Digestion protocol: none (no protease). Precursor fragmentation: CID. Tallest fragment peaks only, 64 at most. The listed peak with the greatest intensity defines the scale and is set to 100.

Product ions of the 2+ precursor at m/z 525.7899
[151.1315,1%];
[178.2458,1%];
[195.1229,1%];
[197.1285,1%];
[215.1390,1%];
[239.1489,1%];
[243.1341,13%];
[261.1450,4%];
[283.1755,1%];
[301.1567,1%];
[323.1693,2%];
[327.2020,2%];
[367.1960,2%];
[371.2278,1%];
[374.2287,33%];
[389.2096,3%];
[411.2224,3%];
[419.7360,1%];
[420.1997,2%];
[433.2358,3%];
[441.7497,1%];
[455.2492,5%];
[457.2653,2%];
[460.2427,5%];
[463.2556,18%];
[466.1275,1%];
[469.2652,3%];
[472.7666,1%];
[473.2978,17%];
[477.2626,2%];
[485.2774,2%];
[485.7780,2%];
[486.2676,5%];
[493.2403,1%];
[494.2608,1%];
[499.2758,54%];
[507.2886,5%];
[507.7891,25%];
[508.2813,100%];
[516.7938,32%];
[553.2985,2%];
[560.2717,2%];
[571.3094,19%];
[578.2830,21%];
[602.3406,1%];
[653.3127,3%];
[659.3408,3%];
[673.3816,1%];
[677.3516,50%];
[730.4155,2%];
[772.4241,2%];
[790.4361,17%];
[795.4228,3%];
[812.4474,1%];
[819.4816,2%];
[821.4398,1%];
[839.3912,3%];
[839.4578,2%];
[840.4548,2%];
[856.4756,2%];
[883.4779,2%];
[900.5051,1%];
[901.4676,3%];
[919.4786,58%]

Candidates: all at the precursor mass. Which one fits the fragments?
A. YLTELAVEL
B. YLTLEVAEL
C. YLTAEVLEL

C
Matching b and y ions: 4 for A, 4 for B and 9 for C.

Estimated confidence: 99%
Peak labels: 197.1285 = internal LT-H2O; 215.1390 = internal LT; 243.1341 = y2-H2O; 261.1450 = y2; 374.2287 = y3; 473.2978 = y4; 560.2717 = b5-H2O; 578.2830 = b5; 602.3406 = y5; 659.3408 = b6-H2O; 673.3816 = y6; 677.3516 = b6; 772.4241 = b7-H2O; 790.4361 = b7; 901.4676 = b8-H2O; 919.4786 = b8